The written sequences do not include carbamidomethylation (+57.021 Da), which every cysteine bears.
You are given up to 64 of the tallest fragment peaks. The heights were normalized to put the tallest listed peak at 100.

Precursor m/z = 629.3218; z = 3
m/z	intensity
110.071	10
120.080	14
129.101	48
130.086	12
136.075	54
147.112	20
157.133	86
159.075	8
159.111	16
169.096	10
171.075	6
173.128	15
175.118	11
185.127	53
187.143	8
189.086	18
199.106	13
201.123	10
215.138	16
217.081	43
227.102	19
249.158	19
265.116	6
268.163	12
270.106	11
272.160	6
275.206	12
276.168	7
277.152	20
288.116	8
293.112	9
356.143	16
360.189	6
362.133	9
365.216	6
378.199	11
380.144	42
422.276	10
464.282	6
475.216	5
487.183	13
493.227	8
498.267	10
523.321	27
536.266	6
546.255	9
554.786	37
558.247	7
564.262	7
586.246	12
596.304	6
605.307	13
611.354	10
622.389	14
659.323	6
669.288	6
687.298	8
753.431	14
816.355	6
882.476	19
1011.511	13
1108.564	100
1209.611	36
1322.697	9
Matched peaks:
m/z 147.112: y_1
m/z 275.206: y_2
m/z 422.276: y_3
m/z 523.321: y_4
m/z 622.389: y_5
m/z 753.431: y_6
m/z 882.476: y_7
m/z 1011.511: y_8
m/z 1108.564: y_9
m/z 554.786: y_9^2
m/z 1209.611: y_10
m/z 605.307: y_10^2
m/z 1322.697: y_11
m/z 185.127: b_2
m/z 272.160: b_3
m/z 564.262: b_5
m/z 129.101: y_1-H2O
m/z 130.086: y_1-NH3
m/z 596.304: y_10-H2O^2
m/z 546.255: b_5-H2O
m/z 157.133: a_2
m/z 536.266: a_5
m/z 159.075: internal-AS
m/z 173.128: internal-VT-CO
m/z 187.143: internal-LT-CO
m/z 189.086: internal-SE-CO
m/z 199.106: internal-TP
m/z 201.123: internal-VT
m/z 215.138: internal-LT
m/z 217.081: internal-SE
m/z 227.102: internal-PE
m/z 249.158: internal-YL-CO
m/z 265.116: internal-EY-CO
m/z 270.106: internal-ASE-H2O
m/z 276.168: internal-FK
m/z 277.152: internal-YL
m/z 288.116: internal-ASE
m/z 293.112: internal-EY
m/z 356.143: internal-PEE
m/z 360.189: internal-YLT-H2O
m/z 362.133: internal-SEY-H2O
m/z 378.199: internal-YLT
m/z 380.144: internal-SEY
m/z 487.183: internal-PEEM
m/z 493.227: internal-SEYL
m/z 687.298: internal-PEEMVT
m/z 120.080: imm(F)
m/z 136.075: imm(Y)
Assignment: LASEYLTPEEMVTFKK, 99%
PTMs: none | Formula: C86H136N18O27S | Calculated mass: 1884.9543 Da | Error: -5.7 ppm | Explained intensity: 87% | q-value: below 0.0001 | Protein's organism: Homo sapiens

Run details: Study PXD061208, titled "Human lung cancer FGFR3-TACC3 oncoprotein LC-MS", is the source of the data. Biological source: Homo sapiens. Recorded for this sample: strain: A549; material: cell lysate immunoprecipitate; extract: anti-FLAG immunoprecipitation. Protein cleavage by trypsin. MS/MS on Orbitrap Exploris 480, fragmentation by HCD.